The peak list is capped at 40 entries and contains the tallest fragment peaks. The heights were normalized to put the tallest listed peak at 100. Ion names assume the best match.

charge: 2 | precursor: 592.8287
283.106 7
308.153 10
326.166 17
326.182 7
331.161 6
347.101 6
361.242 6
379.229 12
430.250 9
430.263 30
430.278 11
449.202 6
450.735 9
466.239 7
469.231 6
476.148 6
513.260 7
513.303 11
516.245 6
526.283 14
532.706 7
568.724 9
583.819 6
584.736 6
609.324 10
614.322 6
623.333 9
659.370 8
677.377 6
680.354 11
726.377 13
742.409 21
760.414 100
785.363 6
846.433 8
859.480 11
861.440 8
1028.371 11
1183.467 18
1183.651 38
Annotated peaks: 430.26 -> y4; 659.37 -> y6; 760.41 -> y7; 859.48 -> y8; 430.25 -> y8^2+; 326.17 -> b3; 526.28 -> b5; 513.30 -> y5-18; 742.41 -> y7-18; 308.15 -> b3-18; 583.82 -> precursor-18^2+; 331.16 -> internal TQT
Sequence: [-17.0265]-QITVTQTPSVK
Match confidence: fairly high
PTMs: cyclisation to pyroglutamate on the N-terminus; Formula: C52H89N13O18; Monoisotopic mass: 1183.6449 Da; Error: -1.7 ppm; Intensity explained: 48%; Bond coverage: 4 of 10; Observed mass: 1183.643 Da

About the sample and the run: The peptides come from proteins digested with trypsin. For these measurements the instrument was timsTOF Pro.